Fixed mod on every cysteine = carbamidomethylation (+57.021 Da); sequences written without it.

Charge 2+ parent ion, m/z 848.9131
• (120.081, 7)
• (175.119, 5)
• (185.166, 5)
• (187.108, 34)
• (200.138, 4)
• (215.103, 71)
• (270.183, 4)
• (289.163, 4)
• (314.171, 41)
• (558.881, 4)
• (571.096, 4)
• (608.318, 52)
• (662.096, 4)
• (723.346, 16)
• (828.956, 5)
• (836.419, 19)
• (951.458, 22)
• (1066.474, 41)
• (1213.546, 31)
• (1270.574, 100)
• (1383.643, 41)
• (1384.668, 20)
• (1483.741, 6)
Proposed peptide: DVVLGFDDLDGYVNR - confident
PTMs: none | Monoisotopic mass: 1695.8104 Da | Precursor error: +0.7 ppm | Explained intensity: 90% | Bonds covered: 11 of 14 | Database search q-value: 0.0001 | Source protein: Aldose 1-epimerase (LOC113500021, A0A7E5W734) | Precursor neutral mass: 1695.812 Da
What each peak is: 120.08 (Imm-F), 175.12 (y1), 187.11 (a2), 215.10 (b2), 270.18 (int. VLG), 289.16 (y2), 314.17 (b3), 608.32 (y5), 723.35 (y6), 836.42 (y7), 951.46 (y8), 1066.47 (y9), 1213.55 (y10), 1270.57 (y11), 1383.64 (y12)

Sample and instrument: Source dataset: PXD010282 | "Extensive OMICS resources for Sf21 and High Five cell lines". The study covers Spodoptera frugiperda and Trichoplusia ni. Sample details: strain: High Five; material: cells; extract: tryptic peptides, high pH reversed-phase prefractionated; method: MaxQuant Andromeda peak list, HCD FTMS. Digestion was done with trypsin. These are deconvoluted peaks, so an ion of higher charge, the precursor included, can appear at its 1+ m/z.